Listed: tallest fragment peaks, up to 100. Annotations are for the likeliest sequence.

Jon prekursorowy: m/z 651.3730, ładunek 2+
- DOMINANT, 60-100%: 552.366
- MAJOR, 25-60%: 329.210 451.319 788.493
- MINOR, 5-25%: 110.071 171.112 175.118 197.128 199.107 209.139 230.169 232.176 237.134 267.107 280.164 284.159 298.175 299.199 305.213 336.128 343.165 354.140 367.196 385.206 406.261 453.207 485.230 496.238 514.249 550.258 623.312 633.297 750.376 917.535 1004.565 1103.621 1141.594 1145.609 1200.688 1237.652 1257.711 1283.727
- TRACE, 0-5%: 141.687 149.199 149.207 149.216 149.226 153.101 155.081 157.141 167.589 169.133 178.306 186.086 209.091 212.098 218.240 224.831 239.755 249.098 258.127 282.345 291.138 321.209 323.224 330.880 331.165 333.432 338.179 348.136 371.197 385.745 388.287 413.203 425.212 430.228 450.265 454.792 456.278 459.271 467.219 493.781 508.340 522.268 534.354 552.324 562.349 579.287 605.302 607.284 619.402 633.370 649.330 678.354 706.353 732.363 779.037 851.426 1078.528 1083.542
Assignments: {"110.071": "Imm-H", "169.133": "int. PV-CO", "171.112": "a2", "197.128": "int. PV", "199.107": "b2", "209.139": "int. HV-CO", "237.134": "int. HV", "249.098": "int. EH-H2O", "267.107": "int. EH", "280.164": "b3-H2O", "284.159": "int. PVS", "298.175": "b3", "305.213": "whole tag", "336.128": "int. SEH-H2O", "338.179": "int. HVT", "354.140": "int. SEH", "367.196": "b4-H2O", "385.206": "b4", "385.745": "y4-H2O 2+", "413.203": "int. PVSE", "450.265": "y5-H2O 2+", "451.319": "y1", "453.207": "int. VSEH", "459.271": "y5 2+", "493.781": "y6-H2O 2+", "496.238": "b5-H2O", "514.249": "b5", "534.354": "y2-H2O", "550.258": "int. PVSEH", "552.324": "y7 2+", "552.366": "y2", "633.297": "b6-H2O", "649.330": "int. PVSEHV", "732.363": "b7-H2O", "750.376": "b7", "788.493": "y4", "851.426": "b8", "917.535": "y5", "1004.565": "y6", "1200.688": "y8"}
What it could be:
1. TPVSEHVTK[TMTpro] (firm)
Modified residues: a TMTpro tag on K9 | Formula: C51[13C]7H97N13[15N]2O18 | Error: +0.2 ppm | Matched intensity: 65% | Bond coverage: 7 of 8 | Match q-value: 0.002 | Taxon: Mus musculus | Stretches of unproven order: H6-V7

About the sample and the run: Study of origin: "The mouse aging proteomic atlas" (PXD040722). The sample analysed here came from Mus musculus. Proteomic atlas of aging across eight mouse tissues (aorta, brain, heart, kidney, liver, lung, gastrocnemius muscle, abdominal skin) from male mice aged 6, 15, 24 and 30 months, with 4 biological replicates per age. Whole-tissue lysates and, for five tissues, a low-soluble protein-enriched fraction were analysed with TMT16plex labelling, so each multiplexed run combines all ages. Recorded for this sample: strain: C57BL/6J; genotype: wild type; mixed in run: ages 6, 15, 24 and 30 months. The digest was prepared with trypsin. MS/MS acquired on Orbitrap Fusion Lumos.